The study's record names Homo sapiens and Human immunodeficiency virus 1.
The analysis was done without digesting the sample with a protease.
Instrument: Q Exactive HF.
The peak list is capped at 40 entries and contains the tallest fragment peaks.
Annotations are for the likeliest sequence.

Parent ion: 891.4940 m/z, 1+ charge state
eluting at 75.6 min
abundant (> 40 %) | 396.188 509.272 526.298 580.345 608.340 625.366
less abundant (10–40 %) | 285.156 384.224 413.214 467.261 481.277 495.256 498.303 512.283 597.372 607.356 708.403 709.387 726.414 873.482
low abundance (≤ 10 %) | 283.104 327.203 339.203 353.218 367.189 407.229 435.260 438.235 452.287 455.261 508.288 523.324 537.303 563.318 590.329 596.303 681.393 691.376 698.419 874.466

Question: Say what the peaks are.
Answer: int. IGN = 285.156; int. NLV = 327.203; int. GNLV = 384.224; b5-NH3 = 396.188; b5 = 413.214; a6 = 498.303; b6-H2O = 508.288; b6-NH3 = 509.272; b6 = 526.298; a7 = 597.372; b7-H2O = 607.356; b7-NH3 = 608.340; b7 = 625.366; a8 = 698.419; b8-H2O = 708.403; b8-NH3 = 709.387; b8 = 726.414; precursor-H2O = 873.482; precursor-NH3 = 874.466

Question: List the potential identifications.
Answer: AGIGNLVTF
Probability correct: 98%

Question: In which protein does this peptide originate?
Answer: Lymphocyte antigen 6E (LY6E, Q16553, Homo sapiens), residues 55 to 63.

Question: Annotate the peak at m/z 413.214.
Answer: The m/z 413.214 peak is b5, meaning the first 5 residues (AGIGN), charge 1+.

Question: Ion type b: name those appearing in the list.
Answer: b5, b6, b7 and b8.

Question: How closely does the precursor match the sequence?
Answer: Computed m/z 891.4934, giving +0.6 ppm error.